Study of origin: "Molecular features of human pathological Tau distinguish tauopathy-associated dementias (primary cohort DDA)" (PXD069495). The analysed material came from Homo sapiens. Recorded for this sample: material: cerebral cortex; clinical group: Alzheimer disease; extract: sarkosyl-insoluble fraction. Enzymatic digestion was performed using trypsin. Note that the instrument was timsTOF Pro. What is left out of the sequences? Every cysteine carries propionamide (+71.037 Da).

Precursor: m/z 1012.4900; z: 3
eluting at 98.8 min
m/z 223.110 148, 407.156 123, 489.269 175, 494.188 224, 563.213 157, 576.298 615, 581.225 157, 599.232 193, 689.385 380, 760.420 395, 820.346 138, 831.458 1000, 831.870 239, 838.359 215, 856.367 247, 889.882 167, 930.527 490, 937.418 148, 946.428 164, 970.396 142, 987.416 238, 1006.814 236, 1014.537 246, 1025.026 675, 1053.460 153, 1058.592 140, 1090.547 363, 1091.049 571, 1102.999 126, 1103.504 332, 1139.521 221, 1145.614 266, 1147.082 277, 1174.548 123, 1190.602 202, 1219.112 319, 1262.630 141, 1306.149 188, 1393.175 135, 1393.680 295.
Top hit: SYSSSSGSLMPSLENLDLSQVAAISNDLK, carrying a sodium ion in place of a proton (+21.982 Da) at an undetermined site
P(correct): 90%
Runners-up: none
Source protein: Neurofilament light polypeptide (NEFL, P07196)
Species: Homo sapiens
Fragment assignments:
- 831.458: y8
- 1025.026: y19++
- 576.298: y5
- 1091.049: y20++ isotope
- 930.527: y9
- 760.420: y7
- 689.385: y6
- 1090.547: y20++
- 1219.112: y23++
- 1393.680: y27++ isotope
- 1147.082: y21++
- 1145.614: y11
- 856.367: b9
- 987.416: b10
- 1006.814: p-NH3+++
- 494.188: b5-H2O
- 838.359: b9-H2O
- 1190.602: y22++
- 599.232: b6
- 1306.149: y25++
- 489.269: y4
- 581.225: b6-H2O
- 223.110: a2
- 1262.630: y24++
- 1058.592: y10
- 1393.175: y27++
- 407.156: b4-H2O